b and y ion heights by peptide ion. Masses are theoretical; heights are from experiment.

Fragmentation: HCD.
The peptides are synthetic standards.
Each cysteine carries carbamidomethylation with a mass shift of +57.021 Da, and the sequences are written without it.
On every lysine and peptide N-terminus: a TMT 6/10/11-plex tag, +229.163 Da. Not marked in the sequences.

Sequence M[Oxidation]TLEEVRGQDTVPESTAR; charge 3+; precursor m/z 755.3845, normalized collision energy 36
175.119 38 y1
246.156 5 y2
330.669 8 y6(2+)
347.204 2 y3
377.206 4 b1
434.236 35 y4
478.253 3 b2
552.800 4 b7(2+)
563.278 2 y5
581.310 1 b8(2+)
591.337 4 b3
645.340 2 b9(2+)
658.831 4 y12(2+)
660.331 54 y6
702.853 19 b10(2+)
708.365 100 y13(2+)
720.380 14 b4
753.377 8 b11(2+)
759.400 13 y7
772.887 20 y14(2+)
802.911 15 b12(2+)
837.408 4 y15(2+)
849.423 14 b5
860.447 81 y8
893.950 67 y16(2+)
915.959 5 b14(2+)
944.474 26 y17(2+)
959.475 3 b15(2+)
975.474 13 y9
1045.517 3 b17(2+)
1103.533 3 y10
1160.554 29 y11

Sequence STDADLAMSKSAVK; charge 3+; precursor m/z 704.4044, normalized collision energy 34
317.202 18 b1
376.276 61 y1
418.250 6 b2
475.344 10 y2
495.839 14 y5(2+)
533.277 46 b3
539.355 20 y6(2+)
546.381 10 y3
604.314 6 b4
604.875 17 y7(2+)
633.413 24 y4
640.394 15 y8(2+)
696.936 100 y9(2+)
719.341 60 b5
739.900 20 b10(2+)
754.450 13 y10(2+)
783.416 18 b11(2+)
789.968 54 y11(2+)
818.934 23 b12(2+)
832.425 11 b6
847.482 9 y12(2+)
868.469 20 b13(2+)
898.005 13 y13(2+)
903.462 14 b7
1034.503 4 b8

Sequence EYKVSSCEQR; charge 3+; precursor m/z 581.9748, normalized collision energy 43
175.119 100 y1
303.178 73 y2
359.213 45 b1
432.220 8 y3
440.271 35 b3(2+)
489.805 35 b4(2+)
522.276 16 b2
533.321 27 b5(2+)
576.837 27 b6(2+)
592.251 8 y4
611.824 20 y8(2+)
656.852 22 b7(2+)
679.283 10 y5
693.356 27 y9(2+)
721.374 25 b8(2+)
766.315 35 y6
785.403 29 b9(2+)
865.383 21 y7

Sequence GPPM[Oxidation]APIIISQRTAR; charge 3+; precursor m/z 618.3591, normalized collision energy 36
175.119 100 y1
287.192 100 b1
347.204 20 y3
384.244 40 b2
577.854 80 y10(2+)
613.372 100 y11(2+)
628.333 40 b4
699.370 80 b5
718.395 20 y6
783.943 20 y14(2+)
831.480 40 y7
909.507 40 b7
944.564 20 y8
1154.700 20 y10

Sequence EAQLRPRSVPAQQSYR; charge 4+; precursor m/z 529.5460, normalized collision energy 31
175.119 75 y1
277.140 5 y4(2+)
338.182 16 y2
341.169 7 y5(2+)
359.213 18 b1
360.887 23 b7(3+)
389.898 41 b8(3+)
414.250 30 b5(2+)
422.921 27 b9(3+)
425.214 100 y3
430.250 7 b2
455.272 14 b10(3+)
478.951 32 b11(3+)
519.958 5 y13(3+)
521.637 55 b12(3+)
553.273 95 y4
558.308 20 b3
564.323 50 b13(3+)
584.343 16 b8(2+)
586.324 45 y15(3+)
593.334 68 b14(3+)
633.878 5 b9(2+)
644.841 34 y11(2+)
647.688 68 b15(3+)
671.393 5 b4
681.331 48 y5
717.923 9 b11(2+)
752.369 27 y6
781.952 7 b12(2+)
849.421 48 y7
889.497 5 b14(2+)
948.490 14 y8
1035.522 5 y9

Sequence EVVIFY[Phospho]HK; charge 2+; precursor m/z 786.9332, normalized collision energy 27
359.213 57 b1
376.276 76 y1
458.281 65 b2
513.335 35 y2
557.350 100 b3
607.830 8 y7(2+)
670.434 56 b4
756.364 28 y3
817.502 24 b5
903.433 37 y4
1016.517 44 y5
1060.532 17 b6
1115.585 25 y6
1197.591 14 b7
1214.654 15 y7

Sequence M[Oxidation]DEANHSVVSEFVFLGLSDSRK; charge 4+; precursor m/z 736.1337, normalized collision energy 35
310.208 29 y3(2+)
376.276 34 y1
377.206 2 b1
467.780 2 y6(2+)
472.211 29 b6(2+)
492.233 5 b2
496.290 9 y7(2+)
515.727 48 b7(2+)
552.832 9 y8(2+)
565.261 12 b8(2+)
614.795 12 b9(2+)
619.409 16 y3
621.275 5 b3
626.367 22 y9(2+)
675.901 26 y10(2+)
692.312 7 b4
712.727 7 y17(3+)
722.832 5 b11(2+)
734.436 3 y4
749.435 33 y11(2+)
796.367 5 b12(2+)
806.355 47 b5
813.956 22 y12(2+)
821.468 9 y5
857.472 100 y13(2+)
907.006 86 y14(2+)
934.552 3 y6
956.541 50 y15(2+)
991.573 26 y7
1000.057 38 y16(2+)
1104.657 10 y8
1251.726 17 y9
1350.794 3 y10
1497.863 2 y11

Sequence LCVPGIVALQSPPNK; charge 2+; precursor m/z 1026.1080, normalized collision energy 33
343.254 24 b1
376.276 15 y1
490.319 3 y2
503.285 62 b2
587.371 11 y3
602.353 77 b3
684.424 100 y4
699.406 1 b4
725.435 4 y12(2+)
756.428 6 b5
771.456 27 y5
869.512 12 b6
899.515 7 y6
968.580 10 b7
1012.599 5 y7
1039.617 8 b8
1083.636 7 y8
1152.701 5 b9
1182.704 5 y9
1280.760 5 b10
1367.792 6 b11
1449.863 9 y12

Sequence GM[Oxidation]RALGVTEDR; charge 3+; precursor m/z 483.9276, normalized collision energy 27
175.119 80 y1
290.146 100 y2
580.818 60 b9(2+)
638.332 40 b10(2+)